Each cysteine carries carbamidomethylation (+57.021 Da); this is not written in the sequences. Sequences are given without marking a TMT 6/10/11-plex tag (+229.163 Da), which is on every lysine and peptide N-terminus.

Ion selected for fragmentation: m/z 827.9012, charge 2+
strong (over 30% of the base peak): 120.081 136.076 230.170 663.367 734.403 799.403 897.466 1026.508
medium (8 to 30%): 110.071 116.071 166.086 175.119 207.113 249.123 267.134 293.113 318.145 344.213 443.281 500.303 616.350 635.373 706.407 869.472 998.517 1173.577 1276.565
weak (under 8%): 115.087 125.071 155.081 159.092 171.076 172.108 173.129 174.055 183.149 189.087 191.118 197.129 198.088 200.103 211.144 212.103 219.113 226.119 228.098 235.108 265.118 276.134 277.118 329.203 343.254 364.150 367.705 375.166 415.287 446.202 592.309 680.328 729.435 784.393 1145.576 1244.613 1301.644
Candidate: GGVGYAYEFAGSTF
Confidence: 0.99
Calculated monoisotopic mass: 1653.7878 Da | Error: +0.0 ppm | Cleavages seen: 12 of 13 | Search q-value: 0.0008 | Protein's organism: Synechococcus elongatus | Measured neutral mass: 1653.788 Da | Peptide ends: one end was not made by the enzyme
Interpreted peaks:
120.081,Imm-F
136.076,Imm-Y
166.086,y1
171.076,internal ST-H2O
189.087,internal ST
191.118,internal FA-CO
207.113,internal YA-CO
219.113,internal FA
230.170,intact tag
235.108,internal YA
249.123,y2-H2O
265.118,internal YE-CO
267.134,y2
276.134,internal FAG
277.118,internal EF
293.113,internal YE
344.213,b2
364.150,internal AYE
415.287,a3
443.281,b3
500.303,b4
635.373,a5
663.367,b5
706.407,a6
734.403,b6
869.472,a7
897.466,b7
998.517,a8
1026.508,b8
1145.576,a9
1173.577,b9
1244.613,b10
1301.644,b11

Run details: Organism of origin: Synechococcus elongatus PCC 7942 = FACHB-805. Sample details: strain: PCC 7942; time: dawn; extract: soluble supernatant fraction. enzyme=trypsin. The instrument in this experiment was Orbitrap Fusion Lumos; ions were fragmented by HCD.